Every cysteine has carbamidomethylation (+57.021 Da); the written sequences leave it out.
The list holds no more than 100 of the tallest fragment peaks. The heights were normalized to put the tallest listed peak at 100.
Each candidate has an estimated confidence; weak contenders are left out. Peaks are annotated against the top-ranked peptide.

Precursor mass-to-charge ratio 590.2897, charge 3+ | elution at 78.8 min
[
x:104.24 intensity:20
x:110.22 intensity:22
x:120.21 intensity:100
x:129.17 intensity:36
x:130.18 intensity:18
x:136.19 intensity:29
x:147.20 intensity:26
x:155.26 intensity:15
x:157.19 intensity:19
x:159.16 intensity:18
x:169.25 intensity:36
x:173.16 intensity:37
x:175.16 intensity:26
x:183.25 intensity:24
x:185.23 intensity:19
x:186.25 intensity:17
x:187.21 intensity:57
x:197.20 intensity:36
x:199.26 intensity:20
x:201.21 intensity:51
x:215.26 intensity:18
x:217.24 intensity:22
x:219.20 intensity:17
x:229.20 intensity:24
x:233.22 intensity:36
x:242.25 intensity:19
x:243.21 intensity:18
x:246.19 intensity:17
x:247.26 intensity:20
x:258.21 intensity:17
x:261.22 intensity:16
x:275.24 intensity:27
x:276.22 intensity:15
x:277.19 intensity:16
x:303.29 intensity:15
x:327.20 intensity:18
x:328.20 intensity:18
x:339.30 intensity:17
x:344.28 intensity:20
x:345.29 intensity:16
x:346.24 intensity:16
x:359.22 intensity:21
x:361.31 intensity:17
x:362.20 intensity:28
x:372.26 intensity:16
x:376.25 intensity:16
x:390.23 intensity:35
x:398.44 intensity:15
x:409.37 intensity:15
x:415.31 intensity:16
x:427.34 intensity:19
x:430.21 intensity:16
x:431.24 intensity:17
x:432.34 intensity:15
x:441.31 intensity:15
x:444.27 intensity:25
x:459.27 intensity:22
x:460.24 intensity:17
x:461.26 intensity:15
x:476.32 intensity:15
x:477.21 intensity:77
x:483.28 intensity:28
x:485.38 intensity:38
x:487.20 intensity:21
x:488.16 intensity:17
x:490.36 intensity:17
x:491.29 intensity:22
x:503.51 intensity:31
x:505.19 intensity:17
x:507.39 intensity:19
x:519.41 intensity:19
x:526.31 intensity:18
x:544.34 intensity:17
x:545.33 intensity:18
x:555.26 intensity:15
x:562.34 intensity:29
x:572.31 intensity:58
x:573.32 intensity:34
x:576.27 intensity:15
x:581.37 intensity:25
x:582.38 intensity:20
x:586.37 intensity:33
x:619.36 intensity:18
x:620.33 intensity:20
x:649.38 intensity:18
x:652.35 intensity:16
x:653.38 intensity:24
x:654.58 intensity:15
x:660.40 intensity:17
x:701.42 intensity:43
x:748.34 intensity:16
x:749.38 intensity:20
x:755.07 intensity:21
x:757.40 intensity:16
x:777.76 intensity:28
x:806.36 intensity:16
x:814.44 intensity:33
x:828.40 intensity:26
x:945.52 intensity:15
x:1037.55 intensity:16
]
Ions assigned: imm. F (120.21), y(1)-H2O (129.17), y(1) (147.20), y(2)-NH3 (258.21), y(2) (275.24), b(4) (390.23), y(4) (485.38), y(5) (586.37), b(6) (652.35), y(6) (701.42), y(7) (814.44), y(8) (945.52)
Best hit: FGNAFDATMLDTPLQK, probability 0.99
Elemental formula: C79H121N19O25S | Mass error: -1.6 ppm | From protein: Peptidase M15 (SPN3US_0158, G5DEQ1) | Residues: 95-110 | Residues the ladder does not order: F1-A4, F5-D6, A7-T8, P13-L14

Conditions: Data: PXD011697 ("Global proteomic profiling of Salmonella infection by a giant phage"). This one is from Salmonella phage SPN3US. Recorded for this sample: material: cells; medium: M9CA medium with glucose. The proteins were cleaved with trypsin. Note that the instrument was Orbitrap Fusion Lumos. Fragments were measured at unit resolution, so match them within 0.5 m/z.